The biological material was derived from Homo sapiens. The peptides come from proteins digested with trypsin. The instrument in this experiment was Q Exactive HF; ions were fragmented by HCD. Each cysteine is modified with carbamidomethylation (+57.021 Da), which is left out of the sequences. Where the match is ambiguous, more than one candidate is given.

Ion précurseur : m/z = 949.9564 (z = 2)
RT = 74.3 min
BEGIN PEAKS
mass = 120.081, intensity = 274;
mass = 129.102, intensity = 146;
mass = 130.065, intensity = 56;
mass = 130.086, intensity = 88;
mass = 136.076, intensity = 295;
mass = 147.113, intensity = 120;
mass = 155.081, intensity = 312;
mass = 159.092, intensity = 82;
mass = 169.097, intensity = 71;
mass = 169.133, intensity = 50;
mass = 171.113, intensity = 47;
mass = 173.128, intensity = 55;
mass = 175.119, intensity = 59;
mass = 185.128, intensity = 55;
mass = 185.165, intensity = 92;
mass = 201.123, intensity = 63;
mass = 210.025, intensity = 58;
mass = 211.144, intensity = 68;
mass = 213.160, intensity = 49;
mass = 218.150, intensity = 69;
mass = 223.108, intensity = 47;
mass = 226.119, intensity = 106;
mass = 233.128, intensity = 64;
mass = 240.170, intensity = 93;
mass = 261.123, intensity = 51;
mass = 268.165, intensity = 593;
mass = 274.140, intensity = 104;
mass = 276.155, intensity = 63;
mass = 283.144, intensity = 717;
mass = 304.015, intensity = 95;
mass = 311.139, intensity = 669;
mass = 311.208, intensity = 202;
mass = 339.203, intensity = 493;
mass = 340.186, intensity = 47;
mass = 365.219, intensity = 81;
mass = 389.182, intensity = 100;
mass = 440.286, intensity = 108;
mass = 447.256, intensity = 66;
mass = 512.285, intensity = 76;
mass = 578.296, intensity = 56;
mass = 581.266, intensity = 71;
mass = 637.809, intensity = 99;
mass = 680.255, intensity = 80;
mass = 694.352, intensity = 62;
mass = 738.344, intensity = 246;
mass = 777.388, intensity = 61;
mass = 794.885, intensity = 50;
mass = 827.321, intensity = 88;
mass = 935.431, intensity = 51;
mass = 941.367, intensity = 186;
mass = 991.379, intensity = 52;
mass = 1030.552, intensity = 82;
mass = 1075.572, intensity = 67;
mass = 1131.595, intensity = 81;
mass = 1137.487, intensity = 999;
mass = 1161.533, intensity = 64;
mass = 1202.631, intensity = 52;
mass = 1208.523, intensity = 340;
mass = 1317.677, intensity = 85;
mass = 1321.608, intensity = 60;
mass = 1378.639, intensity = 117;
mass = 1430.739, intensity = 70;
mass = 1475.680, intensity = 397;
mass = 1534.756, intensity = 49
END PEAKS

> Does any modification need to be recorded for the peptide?
None to report.

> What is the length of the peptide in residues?
It has 16 residues.

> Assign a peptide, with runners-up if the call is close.
FYLPGLAPVNFCDEEK 0.99

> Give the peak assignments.
m/z 1137.487: y9
m/z 283.144: a2
m/z 311.139: b2
m/z 268.165: int. LPG
m/z 339.203: int. PGLA
m/z 1475.680: y13
m/z 1208.523: y10
m/z 155.081: int. PG
m/z 136.076: imm(Y)
m/z 120.081: imm(F)
m/z 738.344: y13^2
m/z 941.367: y7
m/z 129.102: y1-H2O
m/z 147.113: y1
m/z 1378.639: y12
m/z 827.321: y6
m/z 130.086: y1-NH3
m/z 680.255: y5
m/z 169.097: int. AP
m/z 211.144: int. LP
m/z 276.155: y2
m/z 1321.608: y11
m/z 578.296: b5
m/z 185.128: int. LA
m/z 1202.631: b11-NH3
m/z 794.885: y14^2
m/z 171.113: int. GL

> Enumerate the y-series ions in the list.
y1, y2, y5, y6, y7, y9, y10, y11, y12, y13 and y14.

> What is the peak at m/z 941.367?
m/z 941.367 is assigned as y7, that is, the last 7 residues (NFCDEEK), charge 1+.

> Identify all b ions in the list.
b2 and b5.